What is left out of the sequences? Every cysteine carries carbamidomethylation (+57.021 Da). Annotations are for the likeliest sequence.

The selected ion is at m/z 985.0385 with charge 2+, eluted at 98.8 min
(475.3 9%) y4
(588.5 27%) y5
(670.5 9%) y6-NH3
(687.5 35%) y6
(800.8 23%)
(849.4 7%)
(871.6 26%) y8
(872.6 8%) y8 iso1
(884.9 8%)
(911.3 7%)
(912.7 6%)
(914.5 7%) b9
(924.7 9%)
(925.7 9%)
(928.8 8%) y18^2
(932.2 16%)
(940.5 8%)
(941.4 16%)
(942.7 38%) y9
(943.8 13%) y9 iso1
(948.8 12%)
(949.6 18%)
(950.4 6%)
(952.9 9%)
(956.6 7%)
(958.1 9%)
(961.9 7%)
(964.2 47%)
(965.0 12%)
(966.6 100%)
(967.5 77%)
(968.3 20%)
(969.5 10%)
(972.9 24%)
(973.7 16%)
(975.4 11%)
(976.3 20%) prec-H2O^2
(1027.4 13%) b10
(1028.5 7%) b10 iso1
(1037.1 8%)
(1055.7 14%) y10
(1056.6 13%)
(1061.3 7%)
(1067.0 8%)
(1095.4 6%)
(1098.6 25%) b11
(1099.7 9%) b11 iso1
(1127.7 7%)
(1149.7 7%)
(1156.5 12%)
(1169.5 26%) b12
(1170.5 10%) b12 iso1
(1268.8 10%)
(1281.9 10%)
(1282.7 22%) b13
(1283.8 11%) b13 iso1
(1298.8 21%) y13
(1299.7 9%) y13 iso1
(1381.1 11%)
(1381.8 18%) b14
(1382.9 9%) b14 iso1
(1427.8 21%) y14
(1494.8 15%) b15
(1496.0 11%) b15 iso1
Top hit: IAEDIEGDALAALVLNSVR, probability 0.99
Modifications: none
Formula: C85H145N23O30
Mass error: +4.9 ppm
Bond coverage: 10 of 18
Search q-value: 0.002
From protein: Chaperonin GroEL (groEL, P0C923)
Location: 249-267
Protein's organism: Borreliella burgdorferi
Cleavage: one end was not made by the enzyme
Stretches of unproven order: A2-I5, G7-A9, N16-R19

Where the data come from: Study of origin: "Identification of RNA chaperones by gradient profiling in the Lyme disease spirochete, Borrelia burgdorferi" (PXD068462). Sample source (organism): Borreliella burgdorferi. Cell lysate separated on 10-40% glycerol gradient into 20 fractions; filter-aided SDS/urea digestion with trypsin, C18 desalting; nanoAcquity BEH C18 nanoLC, LTQ Orbitrap Velos, top-10 data-dependent CID, label-free. The sample: run type: fraction series; strain: B31-5A4; material: cell lysate; medium: BSK-II medium; extract: glycerol gradient 10-40% fraction; fraction: fraction 7. Protein digestion was performed with trypsin. Note that the data were acquired on LTQ Orbitrap Velos with CID fragmentation. Fragment masses are of low resolution, good to about 0.5 m/z.